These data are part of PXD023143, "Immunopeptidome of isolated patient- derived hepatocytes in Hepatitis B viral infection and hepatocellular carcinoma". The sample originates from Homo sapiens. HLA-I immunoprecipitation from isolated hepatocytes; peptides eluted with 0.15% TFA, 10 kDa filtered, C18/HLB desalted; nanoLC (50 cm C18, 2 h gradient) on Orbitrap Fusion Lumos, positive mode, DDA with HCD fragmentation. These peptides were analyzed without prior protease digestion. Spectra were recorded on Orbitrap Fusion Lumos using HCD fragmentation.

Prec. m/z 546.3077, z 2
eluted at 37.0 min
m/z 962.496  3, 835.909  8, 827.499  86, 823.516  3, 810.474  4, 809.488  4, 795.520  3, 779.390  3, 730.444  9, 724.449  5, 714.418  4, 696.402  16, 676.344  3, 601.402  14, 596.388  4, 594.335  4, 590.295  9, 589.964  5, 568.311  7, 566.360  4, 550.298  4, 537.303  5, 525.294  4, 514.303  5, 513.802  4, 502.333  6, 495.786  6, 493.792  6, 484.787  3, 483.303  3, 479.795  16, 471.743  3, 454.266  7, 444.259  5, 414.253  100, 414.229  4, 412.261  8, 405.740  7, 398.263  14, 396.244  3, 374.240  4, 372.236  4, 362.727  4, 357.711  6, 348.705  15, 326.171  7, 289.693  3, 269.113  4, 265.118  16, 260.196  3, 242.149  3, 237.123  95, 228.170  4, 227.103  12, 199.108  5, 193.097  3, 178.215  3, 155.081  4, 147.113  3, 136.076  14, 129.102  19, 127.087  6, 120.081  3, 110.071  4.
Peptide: TYPEVKNKL
Confidence: 99%
Chemical formula: C50H82N12O15; Theoretical neutral mass: 1090.6023 Da; Matched intensity: 66%; Protein: Ras GTPase-activating-like protein IQGAP2 (IQGAP2, Q13576); Location: 1036-1044; Protein's organism: Homo sapiens
Fragment annotation:
260.196	y(2)
374.240	y(3)
502.333	y(4)
601.402	y(5)
730.444	y(6)
827.499	y(7)
414.253	y(7)^2
495.786	y(8)^2
265.118	b(2)
809.488	y(7)-H2O
810.474	y(7)-NH3
405.740	y(7)-NH3^2
237.123	a(2)
537.303	prec-H2O^2
199.108	internal-PE-CO
227.103	internal-PE
228.170	internal-VK
326.171	internal-PEV
454.266	internal-PEVK
568.311	internal-PEVKN
696.402	internal-PEVKNK
136.076	Y immonium